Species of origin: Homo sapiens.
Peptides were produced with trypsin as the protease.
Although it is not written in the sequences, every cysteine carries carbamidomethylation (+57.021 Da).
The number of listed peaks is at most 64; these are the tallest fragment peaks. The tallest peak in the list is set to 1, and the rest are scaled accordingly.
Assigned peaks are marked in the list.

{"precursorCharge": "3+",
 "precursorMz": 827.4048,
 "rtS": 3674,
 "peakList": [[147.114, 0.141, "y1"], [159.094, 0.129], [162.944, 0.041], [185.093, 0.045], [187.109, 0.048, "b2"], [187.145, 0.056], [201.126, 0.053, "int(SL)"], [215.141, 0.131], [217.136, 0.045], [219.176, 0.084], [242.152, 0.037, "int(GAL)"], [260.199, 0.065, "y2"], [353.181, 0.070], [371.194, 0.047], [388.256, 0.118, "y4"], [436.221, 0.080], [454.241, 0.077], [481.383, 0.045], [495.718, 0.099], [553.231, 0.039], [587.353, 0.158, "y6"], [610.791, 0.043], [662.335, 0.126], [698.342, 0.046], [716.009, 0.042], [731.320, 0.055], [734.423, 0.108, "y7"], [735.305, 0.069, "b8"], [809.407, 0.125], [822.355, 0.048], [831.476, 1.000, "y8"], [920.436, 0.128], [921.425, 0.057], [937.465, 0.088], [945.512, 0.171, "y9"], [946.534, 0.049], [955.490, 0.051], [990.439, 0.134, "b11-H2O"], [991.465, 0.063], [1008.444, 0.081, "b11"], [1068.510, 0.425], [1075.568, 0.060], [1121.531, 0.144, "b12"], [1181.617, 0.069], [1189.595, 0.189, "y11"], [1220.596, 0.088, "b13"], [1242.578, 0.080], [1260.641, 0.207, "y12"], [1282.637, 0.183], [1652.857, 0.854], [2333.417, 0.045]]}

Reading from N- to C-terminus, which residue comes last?
That is lysine (K).

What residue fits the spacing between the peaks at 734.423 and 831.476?
The two peaks differ by 97.053; this matches proline (P), residue mass 97.053.

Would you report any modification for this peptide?
Yes. Mods: deamidation on N3 and oxidation on M8.

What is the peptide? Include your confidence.
VSN[Deamidated]GAGTM[Oxidation]SVSLVADENPFAQGALK
Probability correct: 90%
Not ruled out: none in contention

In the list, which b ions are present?
b2, b8, b11, b12 and b13.

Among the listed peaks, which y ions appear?
y1, y2, y4, y6, y7, y8, y9, y11 and y12.

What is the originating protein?
Gelsolin (GSN, P06396), residues 303 to 327.

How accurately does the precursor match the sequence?
Error in ppm: +1.0 (calculated m/z 827.4040).